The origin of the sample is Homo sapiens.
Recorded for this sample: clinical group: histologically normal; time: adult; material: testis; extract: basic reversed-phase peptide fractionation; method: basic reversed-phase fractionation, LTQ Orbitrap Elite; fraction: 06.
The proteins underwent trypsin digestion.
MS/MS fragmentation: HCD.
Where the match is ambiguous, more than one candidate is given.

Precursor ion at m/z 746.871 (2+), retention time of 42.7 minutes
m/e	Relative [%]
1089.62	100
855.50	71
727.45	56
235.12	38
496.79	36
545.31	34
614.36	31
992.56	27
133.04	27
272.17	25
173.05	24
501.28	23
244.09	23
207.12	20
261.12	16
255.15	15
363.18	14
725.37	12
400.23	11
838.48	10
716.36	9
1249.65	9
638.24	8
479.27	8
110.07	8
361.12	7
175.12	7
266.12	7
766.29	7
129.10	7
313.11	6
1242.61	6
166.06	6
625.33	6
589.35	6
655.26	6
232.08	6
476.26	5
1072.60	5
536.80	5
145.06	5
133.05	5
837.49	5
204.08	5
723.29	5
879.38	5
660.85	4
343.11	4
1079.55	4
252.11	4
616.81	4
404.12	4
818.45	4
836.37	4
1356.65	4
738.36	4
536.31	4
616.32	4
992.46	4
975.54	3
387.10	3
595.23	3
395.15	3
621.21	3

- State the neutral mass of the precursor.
  In daltons, 1491.727, from (m/z − 1.00728) × 2.

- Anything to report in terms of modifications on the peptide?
  Yes, list carbamylation on the N-terminus and carbamidomethylation on C3.

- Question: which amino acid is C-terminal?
  The residue is arginine (R).

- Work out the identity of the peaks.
  175.12 -> y1, 272.17 -> y2, 400.23 -> y3, 501.28 -> y4, 614.36 -> y5, 727.45 -> y6, 855.50 -> y7, 992.56 -> y8, 496.79 -> y8 2+, 1089.62 -> y9, 545.31 -> y9 2+, 1249.65 -> y10, 625.33 -> y10 2+, 660.85 -> y11 2+, 173.05 -> b1, 244.09 -> b2, 404.12 -> b3, 638.24 -> b5, 766.29 -> b6, 879.38 -> b7, 992.46 -> b8, 255.15 -> y2-NH3, 837.49 -> y7-H2O, 838.48 -> y7-NH3, 975.54 -> y8-NH3, 1072.60 -> y9-NH3, 536.31 -> y9-H2O 2+, 536.80 -> y9-NH3 2+, 616.32 -> y10-H2O 2+, 616.81 -> y10-NH3 2+, 145.06 -> a1, 738.36 -> prec-NH3 2+, 204.08 -> internal-AC[+57.0215]-CO, 207.12 -> internal-PH-CO, 232.08 -> internal-AC[+57.0215], 235.12 -> internal-PH, 266.12 -> internal-HQ, 363.18 -> internal-PHQ, 395.15 -> internal-C[+57.0215]PH, 476.26 -> internal-PHQL, 589.35 -> internal-PHQLL, 110.07 -> immonium H, 133.04 -> immonium C(cam)

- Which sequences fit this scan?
  [+43.0058]-EAC[+57.0215]PHQLLTQPR, 99%

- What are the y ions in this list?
  y1, y2, y3, y4, y5, y6, y7, y8, y9, y10 and y11.

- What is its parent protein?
  Testis-expressed protein 101 (TEX101, Q9BY14), residues 207 to 218.

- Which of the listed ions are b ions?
  b1, b2, b3, b5, b6, b7 and b8.